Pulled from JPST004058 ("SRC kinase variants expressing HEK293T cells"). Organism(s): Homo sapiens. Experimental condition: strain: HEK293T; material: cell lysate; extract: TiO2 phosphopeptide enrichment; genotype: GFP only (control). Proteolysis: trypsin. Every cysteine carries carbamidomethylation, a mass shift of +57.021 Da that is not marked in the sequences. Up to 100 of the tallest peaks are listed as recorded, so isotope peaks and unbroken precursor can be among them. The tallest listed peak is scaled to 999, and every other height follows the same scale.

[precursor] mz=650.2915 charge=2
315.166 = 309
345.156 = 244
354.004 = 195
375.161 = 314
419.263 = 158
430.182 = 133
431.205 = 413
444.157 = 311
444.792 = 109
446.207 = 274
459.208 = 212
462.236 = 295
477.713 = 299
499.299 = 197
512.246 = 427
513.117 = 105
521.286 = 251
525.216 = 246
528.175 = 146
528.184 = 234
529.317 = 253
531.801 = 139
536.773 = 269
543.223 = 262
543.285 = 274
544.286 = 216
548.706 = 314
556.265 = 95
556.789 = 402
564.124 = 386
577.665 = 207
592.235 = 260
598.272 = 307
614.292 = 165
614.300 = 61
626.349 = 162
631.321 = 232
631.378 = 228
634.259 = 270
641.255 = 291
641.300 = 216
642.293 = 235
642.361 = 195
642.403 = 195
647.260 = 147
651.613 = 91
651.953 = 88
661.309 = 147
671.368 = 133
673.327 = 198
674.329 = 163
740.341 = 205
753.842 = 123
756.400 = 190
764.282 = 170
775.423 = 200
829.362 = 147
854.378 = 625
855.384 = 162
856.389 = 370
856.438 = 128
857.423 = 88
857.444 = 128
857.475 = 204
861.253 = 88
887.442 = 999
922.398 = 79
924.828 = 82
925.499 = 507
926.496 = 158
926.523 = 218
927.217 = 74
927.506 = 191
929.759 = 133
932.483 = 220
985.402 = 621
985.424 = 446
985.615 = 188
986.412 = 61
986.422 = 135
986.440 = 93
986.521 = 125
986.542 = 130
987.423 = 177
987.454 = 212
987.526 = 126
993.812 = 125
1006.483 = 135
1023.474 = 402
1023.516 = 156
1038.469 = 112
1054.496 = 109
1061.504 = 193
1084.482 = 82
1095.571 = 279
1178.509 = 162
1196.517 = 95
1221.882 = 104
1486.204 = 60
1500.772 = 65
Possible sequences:
  SQVMNVIGS[Phospho]ER 0.99
Theoretical neutral mass: 1298.5690 Da; Mass error: -0.4 ppm; Share of listed intensity explained: 26%; Source protein: Dedicator of cytokinesis protein 1 (DOCK1, Q14185); Precursor neutral mass: 1298.568 Da
Ions assigned:
528.184 y4
641.255 y5
740.341 y6
854.378 y7
985.424 y8
1084.482 y9
315.166 b3
446.207 b4
543.285 y5-H3PO4
642.361 y6-H3PO4
756.400 y7-H3PO4
887.442 y8-H3PO4
986.521 y9-H3PO4
598.272 y10-NH3++
543.223 b5-NH3
641.300 b6-H2O
642.293 b6-NH3
855.384 y7 M+1
986.422 y8 M+1